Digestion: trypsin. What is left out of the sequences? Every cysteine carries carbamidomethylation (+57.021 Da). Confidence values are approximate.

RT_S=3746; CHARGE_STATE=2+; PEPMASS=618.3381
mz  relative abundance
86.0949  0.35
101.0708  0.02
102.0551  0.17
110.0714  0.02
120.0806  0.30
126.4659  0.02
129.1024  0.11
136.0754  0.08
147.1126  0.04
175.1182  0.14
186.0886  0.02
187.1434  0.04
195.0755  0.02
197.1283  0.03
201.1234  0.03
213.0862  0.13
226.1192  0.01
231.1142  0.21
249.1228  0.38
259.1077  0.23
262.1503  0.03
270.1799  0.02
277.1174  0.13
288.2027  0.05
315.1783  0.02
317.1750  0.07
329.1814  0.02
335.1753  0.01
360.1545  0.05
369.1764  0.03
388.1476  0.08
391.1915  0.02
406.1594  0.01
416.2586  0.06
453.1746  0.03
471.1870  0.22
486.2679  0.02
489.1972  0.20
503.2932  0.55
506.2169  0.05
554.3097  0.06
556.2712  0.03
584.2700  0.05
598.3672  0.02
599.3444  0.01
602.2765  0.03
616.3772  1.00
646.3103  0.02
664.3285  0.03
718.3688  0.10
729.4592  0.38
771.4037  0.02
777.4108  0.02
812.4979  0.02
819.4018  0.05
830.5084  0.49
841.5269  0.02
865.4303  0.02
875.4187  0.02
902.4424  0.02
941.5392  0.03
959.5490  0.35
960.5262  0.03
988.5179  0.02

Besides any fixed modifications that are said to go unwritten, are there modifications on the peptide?
None to report.

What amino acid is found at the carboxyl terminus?
That is arginine (R).

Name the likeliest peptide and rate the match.
- EFETIISQIR: 99%

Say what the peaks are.
86.09 imm L/I; 101.07 imm Q; 102.06 a1; 120.08 imm F; 175.12 y1; 201.12 internal IS; 249.12 a2; 259.11 b2-18; 277.12 b2; 288.20 y2; 329.18 internal ISQ; 388.15 b3-18; 406.16 b3; 416.26 y3; 486.27 y4-17; 489.20 b4-18; 503.29 y4; 598.37 y5-18; 599.34 y5-17; 602.28 b5-18; 616.38 y5; 729.46 y6; 812.50 y7-18; 830.51 y7; 941.54 y8-18; 959.55 y8
Probably co-isolated: SGEYKVPNLFVIDESR (3+, m/z 618.32): 262.15 y2; 391.19 y3; 506.22 y4; 664.33 b6; 718.37 y6; 875.42 b8